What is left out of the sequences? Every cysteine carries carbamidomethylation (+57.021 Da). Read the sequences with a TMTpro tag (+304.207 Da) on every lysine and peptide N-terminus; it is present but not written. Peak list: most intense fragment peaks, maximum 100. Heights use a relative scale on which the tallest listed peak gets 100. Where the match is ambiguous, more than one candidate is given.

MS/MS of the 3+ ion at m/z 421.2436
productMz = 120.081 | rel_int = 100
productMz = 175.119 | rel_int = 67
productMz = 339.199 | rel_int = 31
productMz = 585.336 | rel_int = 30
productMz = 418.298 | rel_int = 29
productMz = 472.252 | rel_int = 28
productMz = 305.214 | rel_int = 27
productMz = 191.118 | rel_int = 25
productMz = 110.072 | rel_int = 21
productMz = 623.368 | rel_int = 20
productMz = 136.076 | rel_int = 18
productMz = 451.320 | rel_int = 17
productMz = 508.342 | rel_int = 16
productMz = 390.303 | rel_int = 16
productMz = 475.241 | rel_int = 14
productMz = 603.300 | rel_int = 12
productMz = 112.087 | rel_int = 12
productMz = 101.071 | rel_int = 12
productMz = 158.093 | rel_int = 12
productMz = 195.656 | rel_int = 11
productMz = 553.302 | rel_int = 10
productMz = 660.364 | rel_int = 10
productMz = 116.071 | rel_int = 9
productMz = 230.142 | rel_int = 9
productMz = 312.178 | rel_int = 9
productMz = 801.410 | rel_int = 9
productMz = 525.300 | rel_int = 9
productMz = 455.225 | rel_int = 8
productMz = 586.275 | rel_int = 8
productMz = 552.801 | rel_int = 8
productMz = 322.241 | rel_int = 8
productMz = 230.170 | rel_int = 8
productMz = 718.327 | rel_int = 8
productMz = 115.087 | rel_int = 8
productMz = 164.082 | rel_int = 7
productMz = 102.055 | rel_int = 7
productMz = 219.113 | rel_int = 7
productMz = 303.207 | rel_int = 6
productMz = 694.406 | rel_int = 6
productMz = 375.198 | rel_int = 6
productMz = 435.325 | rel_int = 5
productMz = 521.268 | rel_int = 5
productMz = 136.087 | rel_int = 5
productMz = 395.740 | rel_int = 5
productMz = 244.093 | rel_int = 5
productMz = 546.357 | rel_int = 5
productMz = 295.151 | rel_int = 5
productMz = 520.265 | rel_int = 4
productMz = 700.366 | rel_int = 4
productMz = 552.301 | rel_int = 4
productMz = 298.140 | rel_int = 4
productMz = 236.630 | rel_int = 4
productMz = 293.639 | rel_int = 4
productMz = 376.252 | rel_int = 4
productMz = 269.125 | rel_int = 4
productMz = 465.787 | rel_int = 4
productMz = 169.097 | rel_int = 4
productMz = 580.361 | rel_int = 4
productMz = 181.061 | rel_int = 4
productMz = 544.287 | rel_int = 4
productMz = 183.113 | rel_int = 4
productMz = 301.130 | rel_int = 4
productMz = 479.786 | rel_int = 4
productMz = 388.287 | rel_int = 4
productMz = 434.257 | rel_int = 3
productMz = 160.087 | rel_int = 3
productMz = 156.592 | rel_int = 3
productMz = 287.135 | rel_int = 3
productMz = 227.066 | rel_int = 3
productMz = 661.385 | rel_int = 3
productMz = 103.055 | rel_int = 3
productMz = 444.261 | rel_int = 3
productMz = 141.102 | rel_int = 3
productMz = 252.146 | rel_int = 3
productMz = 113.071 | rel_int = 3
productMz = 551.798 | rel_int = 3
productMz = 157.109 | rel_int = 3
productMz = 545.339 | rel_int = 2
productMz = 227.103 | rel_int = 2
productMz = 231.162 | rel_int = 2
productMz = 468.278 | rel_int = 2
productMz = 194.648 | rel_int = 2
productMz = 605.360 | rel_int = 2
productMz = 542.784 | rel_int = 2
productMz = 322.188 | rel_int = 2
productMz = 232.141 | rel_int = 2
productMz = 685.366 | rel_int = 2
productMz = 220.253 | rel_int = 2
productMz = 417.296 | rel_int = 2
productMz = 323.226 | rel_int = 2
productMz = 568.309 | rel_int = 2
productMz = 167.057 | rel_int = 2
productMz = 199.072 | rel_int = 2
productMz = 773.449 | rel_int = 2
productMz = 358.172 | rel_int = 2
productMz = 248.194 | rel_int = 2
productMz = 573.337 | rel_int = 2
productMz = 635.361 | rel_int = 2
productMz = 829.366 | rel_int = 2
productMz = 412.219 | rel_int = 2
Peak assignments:
- y1, 175.12
- y3, 375.20
- y4, 472.25
- y4(2+), 236.63
- y5, 585.34
- y6, 700.37
- y7, 801.41
- b1(2+), 231.16
- b3(2+), 339.20
- b4(2+), 395.74
- b6(2+), 479.79
- y1-H2O, 157.11
- y1-NH3, 158.09
- y2-NH3, 287.14
- y3-NH3, 358.17
- y4-NH3, 455.23
- y5-NH3, 568.31
- b2-NH3, 545.34
- b3-NH3, 660.36
- b4-NH3, 773.45
- PAE internal, 298.14
- immonium E, 102.06
- immonium R-NH3, 112.09
- tag ion, 305.21
Leading candidate: RTDLPAER, 0.99
Modified residues: only the fixed ones | Monoisotopic mass: 1260.7111 Da | Precursor mass error: -1.7 ppm | Cleavages seen: 7 of 7 | Observed mass: 1260.709 Da | Residues the ladder does not order: none

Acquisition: The origin of the sample is Arabidopsis thaliana. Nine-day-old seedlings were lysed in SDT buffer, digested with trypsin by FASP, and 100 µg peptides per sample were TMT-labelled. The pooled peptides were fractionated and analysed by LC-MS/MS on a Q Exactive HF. Sample conditions: material: seedlings; medium: MS solid medium. The proteins underwent trypsin digestion. Acquired on Q Exactive HF with HCD.